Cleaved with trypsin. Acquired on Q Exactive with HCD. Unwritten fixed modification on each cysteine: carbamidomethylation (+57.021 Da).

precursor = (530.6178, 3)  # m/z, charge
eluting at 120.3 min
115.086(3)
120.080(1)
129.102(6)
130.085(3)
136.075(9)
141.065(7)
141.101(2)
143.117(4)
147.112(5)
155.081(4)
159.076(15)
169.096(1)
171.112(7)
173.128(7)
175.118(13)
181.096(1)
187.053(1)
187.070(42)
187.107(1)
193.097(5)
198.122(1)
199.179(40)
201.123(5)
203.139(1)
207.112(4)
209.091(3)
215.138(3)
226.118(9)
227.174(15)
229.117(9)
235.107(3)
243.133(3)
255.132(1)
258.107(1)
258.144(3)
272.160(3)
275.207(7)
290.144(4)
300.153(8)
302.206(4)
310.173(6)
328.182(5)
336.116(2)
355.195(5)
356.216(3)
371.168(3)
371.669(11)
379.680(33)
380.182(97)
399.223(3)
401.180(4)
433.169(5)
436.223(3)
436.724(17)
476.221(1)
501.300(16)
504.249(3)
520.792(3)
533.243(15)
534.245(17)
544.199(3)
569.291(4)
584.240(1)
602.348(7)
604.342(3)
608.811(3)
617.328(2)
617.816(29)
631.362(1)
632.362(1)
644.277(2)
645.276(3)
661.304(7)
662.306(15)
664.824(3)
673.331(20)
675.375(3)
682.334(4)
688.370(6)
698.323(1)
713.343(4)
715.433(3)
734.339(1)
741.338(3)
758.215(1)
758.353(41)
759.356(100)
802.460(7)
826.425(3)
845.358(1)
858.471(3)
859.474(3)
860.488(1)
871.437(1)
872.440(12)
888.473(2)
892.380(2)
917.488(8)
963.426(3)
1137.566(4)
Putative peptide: LIEPGYDSLTPEKK (confident, 99%)
Formula: C72H116N16O24
Calculated monoisotopic mass: 1588.8348 Da
Precursor error: -2.1 ppm
Cleavages seen: 10 of 13
Neutral mass: 1588.832 Da
Residues whose order the peaks leave open: G5-Y6, P11-E12
Peak assignments: 129.102: y1-18 | 130.085: y1-17 | 136.075: imm. Y | 147.112: y1 | 199.179: a2 | 227.174: b2 | 275.207: y2 | 336.116: internal GYD | 355.195: internal PEK | 356.216: b3 | 399.223: internal SLTP | 433.169: internal PGYD | 501.300: y4 | 569.291: y10^2 | 602.348: y5 | 608.811: y11-18^2 | 617.816: y11^2 | 673.331: y12-18^2 | 682.334: y12^2 | 715.433: y6 | 802.460: y7 | 917.488: y8 | 1137.566: y10